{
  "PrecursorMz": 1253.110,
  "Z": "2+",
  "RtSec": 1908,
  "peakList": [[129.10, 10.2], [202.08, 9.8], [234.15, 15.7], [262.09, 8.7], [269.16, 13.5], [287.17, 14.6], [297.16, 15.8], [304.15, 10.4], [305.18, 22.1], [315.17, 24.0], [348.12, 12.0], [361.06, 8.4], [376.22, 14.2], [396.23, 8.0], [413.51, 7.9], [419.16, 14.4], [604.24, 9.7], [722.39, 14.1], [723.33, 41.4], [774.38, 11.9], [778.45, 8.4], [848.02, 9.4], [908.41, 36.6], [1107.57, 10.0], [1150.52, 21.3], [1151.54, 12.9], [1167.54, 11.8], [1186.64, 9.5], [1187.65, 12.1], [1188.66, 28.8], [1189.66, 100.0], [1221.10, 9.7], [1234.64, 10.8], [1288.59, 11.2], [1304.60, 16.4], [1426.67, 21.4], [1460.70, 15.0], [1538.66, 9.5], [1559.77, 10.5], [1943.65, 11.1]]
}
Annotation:
234.15,y_2+ +SK
305.18,y_3+ +A
376.22,y_4+ +A
1151.54,y_12+
1304.60,y_13+ +H(+15.99)
1460.70,y_15+ +GV
1559.77,y_16+ +V
202.08,b_3+ +GGS
315.17,b_4+ +I
129.10,y_1-H2O+
287.17,y_3-H2O+
297.16,b_4-H2O+
Possible peptides: {"GGSIINM(+15.99)ASVVGVH(+15.99)GNAGQANYAASK": "25%"}

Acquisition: Sample species: Prevotella intermedia ATCC 25611 = DSM 20706. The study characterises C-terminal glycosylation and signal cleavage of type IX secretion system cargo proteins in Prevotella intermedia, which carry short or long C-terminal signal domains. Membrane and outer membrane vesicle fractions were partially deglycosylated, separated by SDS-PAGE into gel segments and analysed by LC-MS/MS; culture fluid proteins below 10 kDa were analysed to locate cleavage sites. The sample: strain: ATCC 25611; medium: brain-heart infusion and tryptic soy broth with hemin, vitamin K and cysteine; time: 24 h growth. Protein digestion was performed with trypsin. Analysis was carried out on Orbitrap Fusion Lumos.